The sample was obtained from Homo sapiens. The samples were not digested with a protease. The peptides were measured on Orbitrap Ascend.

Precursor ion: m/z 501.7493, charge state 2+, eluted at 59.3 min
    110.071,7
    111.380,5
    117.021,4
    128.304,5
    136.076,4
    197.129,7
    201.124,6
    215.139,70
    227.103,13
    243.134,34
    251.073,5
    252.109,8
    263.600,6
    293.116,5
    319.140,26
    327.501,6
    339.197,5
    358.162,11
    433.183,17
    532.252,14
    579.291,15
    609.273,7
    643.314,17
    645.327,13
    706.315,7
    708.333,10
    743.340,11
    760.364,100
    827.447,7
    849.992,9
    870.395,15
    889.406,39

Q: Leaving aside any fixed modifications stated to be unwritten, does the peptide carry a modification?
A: No modifications to list.

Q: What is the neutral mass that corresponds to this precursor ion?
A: Neutral mass = 2 × (m/z − 1.00728) = 1001.484 Da.

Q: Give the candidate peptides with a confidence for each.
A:
- LEDLVNHY	0.99

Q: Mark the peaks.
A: 110.071: Imm-H; 136.076: Imm-Y; 215.139: a2; 243.134: b2; 252.109: int. NH; 319.140: y2; 358.162: b3; 433.183: y3; 532.252: y4; 743.340: y6-NH3; 760.364: y6; 889.406: y7

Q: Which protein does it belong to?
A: Src-like-adapter (SLA, Q13239), residues 153 to 160.